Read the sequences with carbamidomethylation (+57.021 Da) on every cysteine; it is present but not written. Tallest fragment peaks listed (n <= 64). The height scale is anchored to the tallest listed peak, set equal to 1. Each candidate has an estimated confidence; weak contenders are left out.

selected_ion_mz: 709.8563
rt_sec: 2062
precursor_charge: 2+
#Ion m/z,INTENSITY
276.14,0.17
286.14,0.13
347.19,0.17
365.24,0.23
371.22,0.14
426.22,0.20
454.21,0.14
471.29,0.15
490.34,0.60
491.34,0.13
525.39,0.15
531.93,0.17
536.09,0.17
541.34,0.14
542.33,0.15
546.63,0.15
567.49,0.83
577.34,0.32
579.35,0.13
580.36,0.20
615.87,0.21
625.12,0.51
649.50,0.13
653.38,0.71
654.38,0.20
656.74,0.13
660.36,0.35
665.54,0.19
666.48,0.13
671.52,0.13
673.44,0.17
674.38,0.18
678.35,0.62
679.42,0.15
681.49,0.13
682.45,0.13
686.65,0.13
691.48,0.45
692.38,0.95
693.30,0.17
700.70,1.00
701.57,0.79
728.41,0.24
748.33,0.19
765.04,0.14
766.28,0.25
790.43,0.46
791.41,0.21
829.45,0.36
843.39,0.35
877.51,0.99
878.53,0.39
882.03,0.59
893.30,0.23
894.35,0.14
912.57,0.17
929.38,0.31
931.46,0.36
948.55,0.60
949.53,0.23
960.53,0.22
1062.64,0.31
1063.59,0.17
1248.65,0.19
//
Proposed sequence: VADANASHYTLTR [almost certain, 99%]
PTMs: none
Theoretical neutral mass: 1417.6950 Da
Error: +2.2 ppm
Share of listed intensity explained: 51%
Bonds covered: 10 of 12
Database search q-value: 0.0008
Order not fixed by the main ion series: T10-L11, T12-R13
Fragment annotation: 276.14: y2+ | 286.14: b3+ | 371.22: y3-H2O+ | 454.21: b5-NH3+ | 471.29: b5+ | 490.34: y4+ | 491.34: y4+ isotope | 531.93: y9++ | 542.33: b6+ | 567.49: y10++ | 625.12: y11++ | 653.38: y5+ | 654.38: y5+ isotope | 660.36: y12++ | 700.70: parent-H2O++ | 748.33: b8-H2O+ | 766.28: b8+ | 790.43: y6+ | 791.41: y6+ isotope | 877.51: y7+ | 878.53: y7+ isotope | 929.38: b9+ | 948.55: y8+ | 949.53: y8+ isotope | 1062.64: y9+ | 1063.59: y9+ isotope | 1248.65: y11+

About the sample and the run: Taxon: Cutibacterium granulosum DSM 20700. Proteins were digested with trypsin. How were the spectra acquired? On Orbitrap Fusion Lumos, using CID. Expect fragment mass errors of up to 0.5 m/z.